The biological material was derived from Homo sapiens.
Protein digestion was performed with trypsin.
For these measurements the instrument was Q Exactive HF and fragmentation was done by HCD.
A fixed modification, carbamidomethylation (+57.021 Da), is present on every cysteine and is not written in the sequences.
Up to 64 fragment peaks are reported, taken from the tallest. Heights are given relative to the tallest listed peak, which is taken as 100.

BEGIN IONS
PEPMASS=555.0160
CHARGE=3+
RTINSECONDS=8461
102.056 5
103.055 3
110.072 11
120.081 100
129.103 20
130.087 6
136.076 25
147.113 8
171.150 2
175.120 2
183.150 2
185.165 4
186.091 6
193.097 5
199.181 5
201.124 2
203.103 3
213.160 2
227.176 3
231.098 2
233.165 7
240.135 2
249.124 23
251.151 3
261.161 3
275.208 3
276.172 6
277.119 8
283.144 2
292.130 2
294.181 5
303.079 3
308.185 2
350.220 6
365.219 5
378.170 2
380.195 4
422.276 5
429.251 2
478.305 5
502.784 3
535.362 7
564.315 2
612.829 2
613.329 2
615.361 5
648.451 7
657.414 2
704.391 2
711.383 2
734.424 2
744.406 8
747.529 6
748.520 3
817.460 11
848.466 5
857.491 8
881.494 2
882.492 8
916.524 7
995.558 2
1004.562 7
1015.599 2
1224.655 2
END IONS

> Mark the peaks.
y1 +K (147.113); y2 +K (275.208); y3 +F (422.276); y4 +I (535.362); y5 +I (648.451); y12 2+ (657.414); b2 +VL (213.160); b3 +H (350.220); b8 (817.460); b9 +V (916.524); b10 +V (1015.599); y1-H2O (129.103); y1-NH3 (130.087); a2 (185.165); int. II-CO (199.181); int. II (227.176); int. IF-CO (233.165); int. LH (251.151); int. IF (261.161); int. FK (276.172); immonium E (102.056); immonium H (110.072); immonium F (120.081)

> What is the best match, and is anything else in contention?
VLHPLEGAVVIIFKK
Conf.: 0.99
Another precursor seems to contribute: FETEKNNGAGYFLEHLAFK, charge 4, m/z 554.52; its peaks: b2 (277.119); y2 (294.181); y3 (365.219); b3 (378.170); y4 (478.305); y5 (615.361); y6 (744.406); y7 (857.491); y8 (1004.562)